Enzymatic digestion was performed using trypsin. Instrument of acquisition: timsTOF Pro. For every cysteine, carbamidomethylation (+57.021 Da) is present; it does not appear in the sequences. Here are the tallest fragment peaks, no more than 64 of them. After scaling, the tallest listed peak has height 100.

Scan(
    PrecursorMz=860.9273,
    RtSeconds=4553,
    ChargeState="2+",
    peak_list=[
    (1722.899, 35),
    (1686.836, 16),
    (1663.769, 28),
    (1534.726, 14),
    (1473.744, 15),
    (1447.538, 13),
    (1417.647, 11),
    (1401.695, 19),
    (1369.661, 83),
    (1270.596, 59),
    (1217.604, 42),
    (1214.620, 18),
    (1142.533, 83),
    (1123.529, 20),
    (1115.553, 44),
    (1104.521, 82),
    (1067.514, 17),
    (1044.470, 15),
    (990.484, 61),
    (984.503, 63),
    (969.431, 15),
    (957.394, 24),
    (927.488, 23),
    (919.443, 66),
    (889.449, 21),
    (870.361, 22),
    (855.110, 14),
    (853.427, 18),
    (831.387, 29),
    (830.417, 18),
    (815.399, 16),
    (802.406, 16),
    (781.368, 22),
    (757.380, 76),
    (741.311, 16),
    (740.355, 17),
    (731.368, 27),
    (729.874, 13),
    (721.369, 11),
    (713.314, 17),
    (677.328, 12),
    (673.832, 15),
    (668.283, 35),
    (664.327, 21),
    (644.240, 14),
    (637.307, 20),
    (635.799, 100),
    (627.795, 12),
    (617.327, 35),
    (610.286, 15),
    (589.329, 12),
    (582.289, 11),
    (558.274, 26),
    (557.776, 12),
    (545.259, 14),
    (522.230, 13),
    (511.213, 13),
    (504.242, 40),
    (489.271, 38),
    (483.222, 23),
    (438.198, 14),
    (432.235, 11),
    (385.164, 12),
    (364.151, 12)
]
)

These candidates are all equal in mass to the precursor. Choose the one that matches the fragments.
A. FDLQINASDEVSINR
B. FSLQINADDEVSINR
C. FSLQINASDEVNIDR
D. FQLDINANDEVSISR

A

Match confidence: 99%
Annotation:
| m/z | ion |
|---|---|
| 489.27 | y4 |
| 919.44 | y8 |
| 990.48 | y9 |
| 1104.52 | y10 |
| 1217.60 | y11 |
| 729.87 | y13 2+ |
| 504.24 | b4 |
| 617.33 | b5 |
| 731.37 | b6 |
| 802.41 | b7 |
| 664.33 | y12-H2O 2+ |
| 721.37 | y13-NH3 2+ |
| 589.33 | a5 |